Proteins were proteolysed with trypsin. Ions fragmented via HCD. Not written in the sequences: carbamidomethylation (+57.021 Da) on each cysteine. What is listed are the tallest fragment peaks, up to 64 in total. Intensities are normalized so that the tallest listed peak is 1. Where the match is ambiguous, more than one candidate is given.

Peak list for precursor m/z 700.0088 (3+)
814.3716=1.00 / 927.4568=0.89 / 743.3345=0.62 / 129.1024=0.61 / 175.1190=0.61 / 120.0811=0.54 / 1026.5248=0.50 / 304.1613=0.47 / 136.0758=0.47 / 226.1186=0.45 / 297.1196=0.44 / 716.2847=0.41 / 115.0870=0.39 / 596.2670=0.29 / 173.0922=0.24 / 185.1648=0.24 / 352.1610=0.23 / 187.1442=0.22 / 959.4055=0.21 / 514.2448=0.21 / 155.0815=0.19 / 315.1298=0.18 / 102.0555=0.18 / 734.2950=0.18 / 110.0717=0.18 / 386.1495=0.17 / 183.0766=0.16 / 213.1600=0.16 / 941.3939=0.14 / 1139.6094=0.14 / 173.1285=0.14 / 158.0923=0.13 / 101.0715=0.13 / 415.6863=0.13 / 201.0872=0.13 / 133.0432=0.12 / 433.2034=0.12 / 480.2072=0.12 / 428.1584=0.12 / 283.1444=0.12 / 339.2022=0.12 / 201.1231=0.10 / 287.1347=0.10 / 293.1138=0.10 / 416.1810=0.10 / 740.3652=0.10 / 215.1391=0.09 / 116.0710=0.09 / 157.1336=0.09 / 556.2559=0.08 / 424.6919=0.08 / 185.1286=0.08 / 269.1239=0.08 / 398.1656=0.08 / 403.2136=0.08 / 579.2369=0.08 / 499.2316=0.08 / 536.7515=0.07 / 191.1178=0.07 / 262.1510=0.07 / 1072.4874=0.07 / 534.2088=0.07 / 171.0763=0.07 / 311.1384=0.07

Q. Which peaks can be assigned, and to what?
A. y1 +R (175.12) | y2 +E (304.16) | y3 +E (433.20) | y4 +Y (596.27) | y5 +F (743.33) | y6 +A (814.37) | y7 +I (927.46) | y8 +V (1026.52) | y9 +I (1139.61) | b2 +EA (201.09) | b3 +N (315.13) | b6 +MKC (734.30) | b7(2+) +P (416.18) | b8 +Q (959.41) | b8(2+) (480.21) | b9 +I (1072.49) | b9(2+) (536.75) | y1-NH3 (158.09) | y4-NH3 (579.24) | b2-H2O (183.08) | b3-H2O (297.12) | b4-H2O (428.16) | b5-H2O (556.26) | b6-H2O (716.28) | b8-H2O (941.39) | a1 (102.06) | a2 (173.09) | a3 (287.13) | internal IA-CO (157.13) | internal IA (185.13) | internal IV-CO (185.16) | internal IV (213.16) | internal PQ (226.12) | internal FY-CO (283.14) | internal YE (293.11) | internal FY (311.14) | internal PQI (339.20) | internal CPQ (386.15) | internal CPQI (499.23) | internal KCPQ (514.24) | Q immonium (101.07) | F immonium (120.08) | C(cam) immonium (133.04) | Y immonium (136.08)

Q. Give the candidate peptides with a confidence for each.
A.
  EANMKCPQIVIAFYEER - 0.99

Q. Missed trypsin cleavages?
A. The missed-cleavage count is 1, with no cut after K5.

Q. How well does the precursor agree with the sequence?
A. Compared with the calculated m/z (700.0081), the error amounts to +1.1 ppm.